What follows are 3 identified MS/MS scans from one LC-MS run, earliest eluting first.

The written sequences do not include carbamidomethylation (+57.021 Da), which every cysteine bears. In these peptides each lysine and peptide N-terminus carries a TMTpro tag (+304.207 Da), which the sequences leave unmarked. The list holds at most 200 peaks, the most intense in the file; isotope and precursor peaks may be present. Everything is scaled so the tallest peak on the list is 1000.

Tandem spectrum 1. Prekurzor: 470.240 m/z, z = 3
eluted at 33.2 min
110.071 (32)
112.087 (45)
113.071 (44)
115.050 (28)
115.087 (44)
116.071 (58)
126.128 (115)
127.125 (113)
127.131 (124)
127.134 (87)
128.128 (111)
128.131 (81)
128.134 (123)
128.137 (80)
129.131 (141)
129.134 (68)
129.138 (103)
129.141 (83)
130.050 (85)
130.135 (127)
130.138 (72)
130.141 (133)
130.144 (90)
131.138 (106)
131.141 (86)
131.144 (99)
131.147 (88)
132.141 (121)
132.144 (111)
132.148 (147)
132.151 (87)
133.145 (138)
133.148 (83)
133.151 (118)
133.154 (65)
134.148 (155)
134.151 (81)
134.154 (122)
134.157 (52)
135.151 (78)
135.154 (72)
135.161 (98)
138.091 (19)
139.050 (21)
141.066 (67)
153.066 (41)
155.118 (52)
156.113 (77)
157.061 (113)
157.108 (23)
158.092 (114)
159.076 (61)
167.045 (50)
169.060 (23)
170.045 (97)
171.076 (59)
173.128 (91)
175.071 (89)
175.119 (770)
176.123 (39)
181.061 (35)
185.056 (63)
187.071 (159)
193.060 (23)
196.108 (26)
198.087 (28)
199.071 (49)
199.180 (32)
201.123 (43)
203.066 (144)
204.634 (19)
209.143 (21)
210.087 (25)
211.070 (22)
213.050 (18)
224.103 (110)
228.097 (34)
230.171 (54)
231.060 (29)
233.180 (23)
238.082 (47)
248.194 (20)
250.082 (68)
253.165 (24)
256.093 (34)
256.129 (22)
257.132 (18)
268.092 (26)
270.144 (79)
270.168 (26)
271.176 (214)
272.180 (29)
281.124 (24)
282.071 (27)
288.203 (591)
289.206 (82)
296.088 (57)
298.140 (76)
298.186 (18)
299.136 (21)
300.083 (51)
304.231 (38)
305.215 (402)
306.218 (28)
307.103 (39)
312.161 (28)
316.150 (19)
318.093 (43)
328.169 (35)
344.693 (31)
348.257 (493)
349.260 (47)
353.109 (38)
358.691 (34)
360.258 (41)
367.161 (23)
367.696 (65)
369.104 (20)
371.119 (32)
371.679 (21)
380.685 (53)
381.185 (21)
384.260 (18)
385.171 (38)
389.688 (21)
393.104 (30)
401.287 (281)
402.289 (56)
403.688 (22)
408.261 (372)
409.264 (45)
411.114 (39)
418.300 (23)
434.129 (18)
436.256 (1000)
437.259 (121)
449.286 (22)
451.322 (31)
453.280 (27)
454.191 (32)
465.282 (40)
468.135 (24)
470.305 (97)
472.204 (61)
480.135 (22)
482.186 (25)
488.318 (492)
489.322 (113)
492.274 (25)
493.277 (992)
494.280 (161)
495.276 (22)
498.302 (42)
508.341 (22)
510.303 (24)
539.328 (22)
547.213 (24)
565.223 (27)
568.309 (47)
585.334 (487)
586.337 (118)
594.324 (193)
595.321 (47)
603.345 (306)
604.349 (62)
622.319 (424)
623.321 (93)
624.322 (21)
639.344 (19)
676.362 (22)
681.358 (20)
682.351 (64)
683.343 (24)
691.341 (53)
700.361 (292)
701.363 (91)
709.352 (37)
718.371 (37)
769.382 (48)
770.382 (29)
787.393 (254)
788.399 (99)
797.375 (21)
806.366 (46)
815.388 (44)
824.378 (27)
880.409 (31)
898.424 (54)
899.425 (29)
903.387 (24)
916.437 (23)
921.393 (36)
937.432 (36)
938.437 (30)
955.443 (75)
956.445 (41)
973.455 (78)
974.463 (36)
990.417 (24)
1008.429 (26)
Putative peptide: MGESDD[Dehydrated]SILR (confidence 0.85); alternatively something unlisted (confidence 0.15)
Cleavages seen: 9 of 9
From protein: Small ribosomal subunit protein eS21 (RPS21, P63220)
Order not shown by the fragments: none
Fragment ions: 175.119 y1, 288.203 y2, 401.287 y3, 488.318 y4, 585.334 y5, 700.361 y6, 787.393 y7, 916.437 y8, 973.455 y9, 436.256 b1, 493.277 b2, 622.319 b3, 709.352 b4, 824.378 b5, 921.393 b6, 1008.429 b7, 157.108 y1-H2O, 158.092 y1-NH3, 271.176 y2-NH3, 384.260 y3-NH3, 470.305 y4-H2O, 568.309 y5-NH3, 682.351 y6-H2O, 769.382 y7-H2O, 898.424 y8-H2O, 955.443 y9-H2O, 691.341 b4-H2O, 806.366 b5-H2O, 903.387 b6-H2O, 990.417 b7-H2O, 408.261 a1, 465.282 a2, 594.324 a3, 681.358 a4, 157.061 D[Dehydrated]S-CO internal, 159.076 GE-CO internal, 167.045 D[Dehydrated]S-H2O internal, 169.060 GE-H2O internal, 173.128 SI-CO internal, 175.071 SD-CO internal, 185.056 D[Dehydrated]S internal, 187.071 GE internal, 201.123 SI internal, 203.066 SD internal, 213.050 DD[Dehydrated] internal, 282.071 SDD[Dehydrated]-H2O internal, 298.140 D[Dehydrated]SI internal, 300.083 SDD[Dehydrated] internal, 112.087 imm R-NH3, 305.215 intact tag, 126.128 reporter, 127.125 reporter, 127.131 reporter, 127.134 reporter, 128.128 reporter, 128.131 reporter, 128.134 reporter, 128.137 reporter, 129.131 reporter, 129.134 reporter, 129.138 reporter, 129.141 reporter, 130.135 reporter, 130.138 reporter, 130.141 reporter, 130.144 reporter, 131.138 reporter, 131.141 reporter, 131.144 reporter, 131.147 reporter, 132.141 reporter, 132.144 reporter, 132.148 reporter, 132.151 reporter, 133.145 reporter, 133.148 reporter, 133.151 reporter, 133.154 reporter, 134.148 reporter, 134.151 reporter, 134.154 reporter, 134.157 reporter, 135.151 reporter, 135.154 reporter, 135.161 reporter, 176.123 y1 isotope, 272.180 y2-NH3 isotope, 289.206 y2 isotope, 306.218 intact tag isotope, 402.289 y3 isotope, 409.264 a1 isotope, 437.259 b1 isotope, 489.322 y4 isotope, 494.280 b2 isotope, 586.337 y5 isotope, 623.321 b3 isotope, 624.322 b3 2nd isotope, 701.363 y6 isotope, 770.382 y7-H2O isotope, 788.399 y7 isotope, 899.425 y8-H2O isotope, 956.445 y9-H2O isotope, 974.463 y9 isotope

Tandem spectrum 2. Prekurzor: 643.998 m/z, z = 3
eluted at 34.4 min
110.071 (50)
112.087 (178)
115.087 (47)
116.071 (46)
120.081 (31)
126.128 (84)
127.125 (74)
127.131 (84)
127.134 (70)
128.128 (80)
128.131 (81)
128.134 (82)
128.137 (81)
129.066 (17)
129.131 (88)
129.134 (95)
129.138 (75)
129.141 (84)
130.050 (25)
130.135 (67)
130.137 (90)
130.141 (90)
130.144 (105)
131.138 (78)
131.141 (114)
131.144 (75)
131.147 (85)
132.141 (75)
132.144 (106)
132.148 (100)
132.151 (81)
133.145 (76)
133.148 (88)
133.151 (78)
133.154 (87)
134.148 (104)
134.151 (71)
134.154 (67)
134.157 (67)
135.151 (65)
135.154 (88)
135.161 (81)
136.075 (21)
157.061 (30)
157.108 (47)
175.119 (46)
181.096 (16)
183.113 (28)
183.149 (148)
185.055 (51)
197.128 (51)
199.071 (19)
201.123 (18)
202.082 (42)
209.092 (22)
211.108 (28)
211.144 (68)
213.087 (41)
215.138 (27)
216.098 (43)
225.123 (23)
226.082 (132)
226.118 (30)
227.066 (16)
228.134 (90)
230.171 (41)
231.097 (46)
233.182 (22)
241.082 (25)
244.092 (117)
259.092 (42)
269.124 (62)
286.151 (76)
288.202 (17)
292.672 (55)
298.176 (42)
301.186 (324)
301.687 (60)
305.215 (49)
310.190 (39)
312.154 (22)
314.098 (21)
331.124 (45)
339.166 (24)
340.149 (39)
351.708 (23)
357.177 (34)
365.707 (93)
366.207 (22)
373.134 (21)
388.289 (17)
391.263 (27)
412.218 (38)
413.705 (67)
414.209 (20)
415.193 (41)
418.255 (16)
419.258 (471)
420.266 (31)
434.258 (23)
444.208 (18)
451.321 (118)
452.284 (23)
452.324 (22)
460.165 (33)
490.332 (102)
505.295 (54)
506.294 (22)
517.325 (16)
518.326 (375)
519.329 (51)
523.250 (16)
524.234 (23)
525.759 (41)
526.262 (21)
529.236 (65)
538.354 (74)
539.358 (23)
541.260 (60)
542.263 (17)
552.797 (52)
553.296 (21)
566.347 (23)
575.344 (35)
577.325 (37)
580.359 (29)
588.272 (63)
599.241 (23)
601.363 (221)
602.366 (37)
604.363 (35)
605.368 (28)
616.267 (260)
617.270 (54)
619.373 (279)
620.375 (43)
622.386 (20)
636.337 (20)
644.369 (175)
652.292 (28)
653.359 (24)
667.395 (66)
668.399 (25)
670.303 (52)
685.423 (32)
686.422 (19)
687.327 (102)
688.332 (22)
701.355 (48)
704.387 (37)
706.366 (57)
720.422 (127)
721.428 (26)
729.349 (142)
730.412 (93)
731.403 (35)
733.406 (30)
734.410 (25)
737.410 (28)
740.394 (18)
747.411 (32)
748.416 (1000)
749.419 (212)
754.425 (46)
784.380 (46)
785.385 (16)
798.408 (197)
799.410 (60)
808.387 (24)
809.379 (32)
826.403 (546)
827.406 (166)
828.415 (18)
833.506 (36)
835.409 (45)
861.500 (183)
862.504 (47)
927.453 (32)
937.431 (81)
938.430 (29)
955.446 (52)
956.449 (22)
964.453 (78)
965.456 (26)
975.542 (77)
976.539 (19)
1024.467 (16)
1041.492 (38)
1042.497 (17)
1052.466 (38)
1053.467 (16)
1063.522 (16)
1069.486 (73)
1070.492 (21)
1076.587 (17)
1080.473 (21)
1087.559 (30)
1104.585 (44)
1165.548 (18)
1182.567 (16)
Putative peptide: NVTELNEPLSNEE[Dehydrated]R (confidence 0.85); alternatively something unlisted (confidence 0.15)
Cleavages seen: 13 of 13
From protein: 14-3-3 protein gamma (YWHAG, P61981)
Order not shown by the fragments: none
Fragment ions: 175.119 y1, 286.151 y2, 415.193 y3, 529.236 y4, 616.267 y5, 729.349 y6, 826.403 y7, 413.705 y7++, 955.446 y8, 1069.486 y9, 1182.567 y10, 419.258 b1, 518.326 b2, 619.373 b3, 748.416 b4, 861.500 b5, 975.542 b6, 1104.585 b7, 157.108 y1-H2O, 269.124 y2-NH3, 599.241 y5-NH3, 808.387 y7-H2O, 809.379 y7-NH3, 937.431 y8-H2O, 1052.466 y9-NH3, 1165.548 y10-NH3, 601.363 b3-H2O, 1087.559 b7-NH3, 391.263 a1, 490.332 a2, 720.422 a4, 833.506 a5, 1076.587 a7, 183.113 VT-H2O internal, 183.149 PL-CO internal, 201.123 VT internal, 202.082 SN internal, 211.144 PL internal, 213.087 EE[Dehydrated]-CO internal, 216.098 NE-CO internal, 226.082 NE-H2O internal, 228.134 LN internal, 231.097 TE internal, 241.082 EE[Dehydrated] internal, 244.092 NE internal, 298.176 PLS internal, 331.124 SNE internal, 339.166 ELN-H2O internal, 357.177 ELN internal, 412.218 PLSN internal, 444.208 LSNE internal, 541.260 PLSNE internal, 652.292 PLSNEE[Dehydrated] internal, 112.087 imm R-NH3, 305.215 intact tag, 126.128 reporter, 127.125 reporter, 127.131 reporter, 127.134 reporter, 128.128 reporter, 128.131 reporter, 128.134 reporter, 128.137 reporter, 129.131 reporter, 129.134 reporter, 129.138 reporter, 129.141 reporter, 130.135 reporter, 130.137 reporter, 130.141 reporter, 130.144 reporter, 131.138 reporter, 131.141 reporter, 131.144 reporter, 131.147 reporter, 132.141 reporter, 132.144 reporter, 132.148 reporter, 132.151 reporter, 133.145 reporter, 133.148 reporter, 133.151 reporter, 133.154 reporter, 134.148 reporter, 134.151 reporter, 134.154 reporter, 134.157 reporter, 135.151 reporter, 135.154 reporter, 135.161 reporter, 414.209 y7++ isotope, 420.266 b1 isotope, 519.329 b2 isotope, 542.263 PLSNE internal isotope, 602.366 b3-H2O isotope, 617.270 y5 isotope, 620.375 b3 isotope, 721.428 a4 isotope, 749.419 b4 isotope, 827.406 y7 isotope, 828.415 y7 2nd isotope, 862.504 b5 isotope, 938.430 y8-H2O isotope, 956.449 y8 isotope, 976.539 b6 isotope, 1053.467 y9-NH3 isotope, 1070.492 y9 isotope

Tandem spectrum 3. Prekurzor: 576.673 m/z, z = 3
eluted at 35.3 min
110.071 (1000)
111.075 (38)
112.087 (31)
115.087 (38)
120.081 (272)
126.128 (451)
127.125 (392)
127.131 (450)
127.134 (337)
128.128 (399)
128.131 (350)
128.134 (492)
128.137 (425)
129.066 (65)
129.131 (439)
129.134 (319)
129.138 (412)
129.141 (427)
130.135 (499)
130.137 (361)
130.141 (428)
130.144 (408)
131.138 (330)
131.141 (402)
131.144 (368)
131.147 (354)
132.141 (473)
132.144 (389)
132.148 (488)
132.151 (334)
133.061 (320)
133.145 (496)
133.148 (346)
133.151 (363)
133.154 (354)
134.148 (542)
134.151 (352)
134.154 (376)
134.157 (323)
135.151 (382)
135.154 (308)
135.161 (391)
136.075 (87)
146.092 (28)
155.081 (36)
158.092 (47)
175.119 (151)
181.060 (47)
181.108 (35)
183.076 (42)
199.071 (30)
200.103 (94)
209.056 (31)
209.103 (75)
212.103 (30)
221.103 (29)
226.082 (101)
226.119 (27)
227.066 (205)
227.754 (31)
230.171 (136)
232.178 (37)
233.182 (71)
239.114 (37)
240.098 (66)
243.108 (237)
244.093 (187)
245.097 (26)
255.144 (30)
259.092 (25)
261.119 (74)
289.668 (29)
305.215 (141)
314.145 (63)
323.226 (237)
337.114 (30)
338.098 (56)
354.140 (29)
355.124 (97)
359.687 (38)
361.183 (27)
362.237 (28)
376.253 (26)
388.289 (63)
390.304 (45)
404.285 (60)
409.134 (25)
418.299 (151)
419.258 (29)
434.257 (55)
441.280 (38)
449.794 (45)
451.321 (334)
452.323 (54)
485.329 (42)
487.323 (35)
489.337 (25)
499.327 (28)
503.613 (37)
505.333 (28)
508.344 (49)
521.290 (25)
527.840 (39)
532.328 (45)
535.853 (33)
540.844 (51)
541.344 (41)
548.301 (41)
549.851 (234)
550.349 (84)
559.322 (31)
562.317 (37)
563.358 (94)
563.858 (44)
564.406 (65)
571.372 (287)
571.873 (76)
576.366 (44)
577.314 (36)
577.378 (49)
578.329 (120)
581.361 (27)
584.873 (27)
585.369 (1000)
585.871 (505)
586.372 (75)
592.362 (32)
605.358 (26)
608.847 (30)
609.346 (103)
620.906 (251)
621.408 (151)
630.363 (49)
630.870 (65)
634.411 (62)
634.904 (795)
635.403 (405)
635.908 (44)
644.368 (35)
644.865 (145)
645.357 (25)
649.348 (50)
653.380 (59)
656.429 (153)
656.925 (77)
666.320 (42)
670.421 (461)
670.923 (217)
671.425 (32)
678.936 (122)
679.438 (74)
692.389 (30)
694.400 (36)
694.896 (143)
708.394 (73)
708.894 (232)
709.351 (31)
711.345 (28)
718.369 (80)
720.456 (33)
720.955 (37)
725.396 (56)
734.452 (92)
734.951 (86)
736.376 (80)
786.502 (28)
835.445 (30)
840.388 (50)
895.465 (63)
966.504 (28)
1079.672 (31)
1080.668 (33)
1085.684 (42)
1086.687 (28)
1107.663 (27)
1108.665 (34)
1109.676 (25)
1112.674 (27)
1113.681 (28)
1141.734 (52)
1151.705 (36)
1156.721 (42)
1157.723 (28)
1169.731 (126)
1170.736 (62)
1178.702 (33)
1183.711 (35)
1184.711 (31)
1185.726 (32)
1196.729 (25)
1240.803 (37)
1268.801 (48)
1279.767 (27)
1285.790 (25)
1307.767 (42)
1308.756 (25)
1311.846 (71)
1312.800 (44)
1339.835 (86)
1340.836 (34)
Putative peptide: VLRPQVTAVAQQN (confidence 0.99)
Cleavages seen: 8 of 12
From protein: Cytoplasmic dynein 1 heavy chain 1 (DYNC1H1, Q14204)
Order not shown by the fragments: L2-Q5, Q12-N13
Fragment ions: 261.119 y2, 404.285 b1, 449.794 b5++, 499.327 b6++, 549.851 b7++, 1169.731 b8, 585.369 b8++, 1268.801 b9, 634.904 b9++, 1339.835 b10, 670.421 b10++, 734.452 b11++, 243.108 y2-H2O, 244.093 y2-NH3, 441.280 b5-NH3++, 540.844 b7-H2O++, 1141.734 a8, 1240.803 a9, 1311.846 a10, 112.087 imm R-NH3, 305.215 intact tag, 126.128 reporter, 127.125 reporter, 127.131 reporter, 127.134 reporter, 128.128 reporter, 128.131 reporter, 128.134 reporter, 128.137 reporter, 129.131 reporter, 129.134 reporter, 129.138 reporter, 129.141 reporter, 130.135 reporter, 130.137 reporter, 130.141 reporter, 130.144 reporter, 131.138 reporter, 131.141 reporter, 131.144 reporter, 131.147 reporter, 132.141 reporter, 132.144 reporter, 132.148 reporter, 132.151 reporter, 133.145 reporter, 133.148 reporter, 133.151 reporter, 133.154 reporter, 134.148 reporter, 134.151 reporter, 134.154 reporter, 134.157 reporter, 135.151 reporter, 135.154 reporter, 135.161 reporter, 245.097 y2-NH3 isotope, 541.344 b7-H2O++ isotope, 550.349 b7++ isotope, 585.871 b8++ isotope, 586.372 b8++ 2nd isotope, 635.403 b9++ isotope, 635.908 b9++ 2nd isotope, 670.923 b10++ isotope, 671.425 b10++ 2nd isotope, 734.951 b11++ isotope, 1170.736 b8 isotope, 1340.836 b10 isotope

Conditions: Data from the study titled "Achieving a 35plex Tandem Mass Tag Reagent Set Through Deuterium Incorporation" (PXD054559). Sample: Homo sapiens. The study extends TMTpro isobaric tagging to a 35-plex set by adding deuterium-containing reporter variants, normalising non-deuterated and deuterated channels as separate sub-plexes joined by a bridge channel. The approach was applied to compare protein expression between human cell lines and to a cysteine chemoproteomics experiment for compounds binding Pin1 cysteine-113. Sample conditions: material: cells. Proteins were proteolysed with trypsin. Fragmentation used: HCD.